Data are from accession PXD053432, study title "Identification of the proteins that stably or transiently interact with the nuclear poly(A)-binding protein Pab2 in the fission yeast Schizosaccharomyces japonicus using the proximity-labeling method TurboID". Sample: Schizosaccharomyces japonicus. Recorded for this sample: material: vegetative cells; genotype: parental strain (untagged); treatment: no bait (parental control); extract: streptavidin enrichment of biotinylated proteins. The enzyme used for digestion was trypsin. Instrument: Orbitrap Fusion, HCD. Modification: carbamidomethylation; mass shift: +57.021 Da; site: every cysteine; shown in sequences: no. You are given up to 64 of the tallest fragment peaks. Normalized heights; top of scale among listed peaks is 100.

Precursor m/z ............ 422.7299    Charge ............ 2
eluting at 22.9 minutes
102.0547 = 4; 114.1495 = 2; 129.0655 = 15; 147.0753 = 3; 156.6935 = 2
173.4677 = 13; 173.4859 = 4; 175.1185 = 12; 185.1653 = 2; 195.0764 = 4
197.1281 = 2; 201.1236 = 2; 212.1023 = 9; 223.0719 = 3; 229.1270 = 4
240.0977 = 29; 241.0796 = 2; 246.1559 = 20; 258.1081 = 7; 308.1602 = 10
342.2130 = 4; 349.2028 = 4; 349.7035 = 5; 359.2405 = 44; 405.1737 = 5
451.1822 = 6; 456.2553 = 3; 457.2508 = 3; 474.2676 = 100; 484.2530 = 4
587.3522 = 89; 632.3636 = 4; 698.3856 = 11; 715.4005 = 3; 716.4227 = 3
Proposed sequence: EQIDLAR
Estimated confidence: secure
Could also be: none found
Calculated monoisotopic mass: 843.4450 Da | Intensity explained: 77% | Backbone bonds with an ion: 6 of 6 | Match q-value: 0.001 | Neutral mass: 843.445 Da
Fragment matches:
102.0547 = 4 a1; 114.1495 = 2 none; 129.0655 = 15 none; 147.0753 = 3 none; 156.6935 = 2 none
173.4677 = 13 none; 173.4859 = 4 none; 175.1185 = 12 y1; 185.1653 = 2 none; 195.0764 = 4 none
197.1281 = 2 none; 201.1236 = 2 none; 212.1023 = 9 none; 223.0719 = 3 none; 229.1270 = 4 y2-NH3
240.0977 = 29 b2-H2O; 241.0796 = 2 b2-NH3; 246.1559 = 20 y2; 258.1081 = 7 b2; 308.1602 = 10 none
342.2130 = 4 y3-NH3; 349.2028 = 4 y6-H2O 2+; 349.7035 = 5 none; 359.2405 = 44 y3; 405.1737 = 5 none
451.1822 = 6 none; 456.2553 = 3 y4-H2O; 457.2508 = 3 none; 474.2676 = 100 y4; 484.2530 = 4 none
587.3522 = 89 y5; 632.3636 = 4 none; 698.3856 = 11 y6-NH3; 715.4005 = 3 y6; 716.4227 = 3 none